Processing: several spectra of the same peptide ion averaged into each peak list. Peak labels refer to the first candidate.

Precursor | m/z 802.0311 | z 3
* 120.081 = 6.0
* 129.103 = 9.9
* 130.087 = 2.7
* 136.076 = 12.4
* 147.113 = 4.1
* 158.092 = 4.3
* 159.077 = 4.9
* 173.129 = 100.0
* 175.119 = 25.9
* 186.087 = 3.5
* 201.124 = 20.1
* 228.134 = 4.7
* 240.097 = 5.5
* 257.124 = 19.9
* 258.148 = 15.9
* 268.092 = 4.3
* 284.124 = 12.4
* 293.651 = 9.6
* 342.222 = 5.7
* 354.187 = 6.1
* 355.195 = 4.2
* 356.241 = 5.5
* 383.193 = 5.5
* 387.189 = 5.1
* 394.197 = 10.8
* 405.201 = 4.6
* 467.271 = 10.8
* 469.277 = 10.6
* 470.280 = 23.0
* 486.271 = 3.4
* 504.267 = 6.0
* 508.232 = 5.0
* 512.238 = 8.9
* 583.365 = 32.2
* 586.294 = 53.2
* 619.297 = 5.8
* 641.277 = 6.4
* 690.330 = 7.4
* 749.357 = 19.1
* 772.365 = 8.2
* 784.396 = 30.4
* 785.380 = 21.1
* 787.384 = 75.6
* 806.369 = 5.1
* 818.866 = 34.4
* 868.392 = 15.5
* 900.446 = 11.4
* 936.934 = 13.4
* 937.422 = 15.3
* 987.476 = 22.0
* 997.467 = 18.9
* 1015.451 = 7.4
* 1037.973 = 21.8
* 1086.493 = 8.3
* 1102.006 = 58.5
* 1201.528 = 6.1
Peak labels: a2 173.13 | y7 787.38 | b2 201.12 | y2-H2O 258.15 | int PAD 284.12 | immonium Y 136.08 | y7^2 394.20 | y1-H2O 129.10 | int PADVE 512.24 | b10 1086.49 | b7 772.37 | y6 690.33 | b9 1015.45 | int PADVEE 641.28 | b11 1201.53 | y4 504.27 | y5 619.30 | int PADV 383.19 | y3-H2O 387.19 | b9^2 508.23 | int VQ 228.13 | y3 405.20 | y1 147.11 | y1-NH3 130.09
Best match: SIYGHDVQDADDTSIPADVEEK
Reliability: 99%
Runners-up: none found
Modified residues: none; Molecular formula: C101H154N26O42; Protein: L-fucose isomerase (fucI, P69922); Residues: 137-158; Stretches of unproven order: S1-I2, Y3-V7, Q8-D9, D12-I15

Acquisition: The sample analysed here came from Escherichia coli. MS/MS fragmentation: HCD.